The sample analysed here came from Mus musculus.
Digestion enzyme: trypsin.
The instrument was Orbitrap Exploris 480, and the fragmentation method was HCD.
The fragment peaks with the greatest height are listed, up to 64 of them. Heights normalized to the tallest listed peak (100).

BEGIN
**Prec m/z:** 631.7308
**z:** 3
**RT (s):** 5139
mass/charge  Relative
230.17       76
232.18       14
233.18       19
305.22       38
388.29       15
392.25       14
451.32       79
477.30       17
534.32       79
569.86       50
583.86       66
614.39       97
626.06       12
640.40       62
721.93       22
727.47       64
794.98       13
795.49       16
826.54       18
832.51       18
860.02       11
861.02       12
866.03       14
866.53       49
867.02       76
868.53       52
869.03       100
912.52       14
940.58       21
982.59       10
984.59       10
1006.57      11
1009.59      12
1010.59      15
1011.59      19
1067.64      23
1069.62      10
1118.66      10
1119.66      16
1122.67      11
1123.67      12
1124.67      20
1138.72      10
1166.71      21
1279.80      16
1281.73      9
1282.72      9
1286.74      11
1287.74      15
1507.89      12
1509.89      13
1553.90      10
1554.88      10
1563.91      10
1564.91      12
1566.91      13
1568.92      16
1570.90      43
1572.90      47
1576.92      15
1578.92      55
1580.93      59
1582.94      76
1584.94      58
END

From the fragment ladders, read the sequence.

Charge 3+ and m/z 631.7308 put the neutral mass of the precursor at 1892.171 Da.

y ions: C-terminus first, starting mass water plus a proton (19.018):
y1 451.32: +432.30 = K(+304.21)
y2 614.39: +163.07 = Y
y3 727.47: +113.08 = L/I
y4 826.54: +99.07 = V
y5 940.58: +114.04 = N
y6 1069.62: +129.04 = E
Mass difference, last y ion to MH+: 823.56 = possibly K(+304.21) + S, after taking off the terminal +304.21

We read the b series from the N-terminus, starting from a proton (1.007):
b1 392.25: +391.24 = S with the terminal +304.21
b? 1067.64: +675.39 = a stretch of undetermined residues
b? 1166.71: +99.07 = V
b? 1279.80: +113.09 = L/I
Taking water and the last b ion from MH+ leaves 595.37 = possibly K(+304.21) + Y

Between the cleavages of b 392.25 and y 1069.62, by the precursor mass: 432.32 = K(+304.21)

Assigned peptide (tmtpro)-SK(tmtpro)ENVLYK(tmtpro), theoretical mass 1892.155 Da. Caveat: nothing in these steps tells L from I.

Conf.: confident
Fragment annotation: [(451.32, "y1"), (614.39, "y2"), (727.47, "y3"), (826.54, "y4"), (940.58, "y5"), (1069.62, "y6"), (392.25, "b1"), (477.30, "b3^2+"), (1067.64, "b4"), (534.32, "b4^2+"), (1166.71, "b5"), (583.86, "b5^2+"), (1279.80, "b6"), (640.40, "b6^2+"), (721.93, "b7^2+"), (1138.72, "a5"), (626.06, "p-NH3^3+"), (305.22, "intact tag")]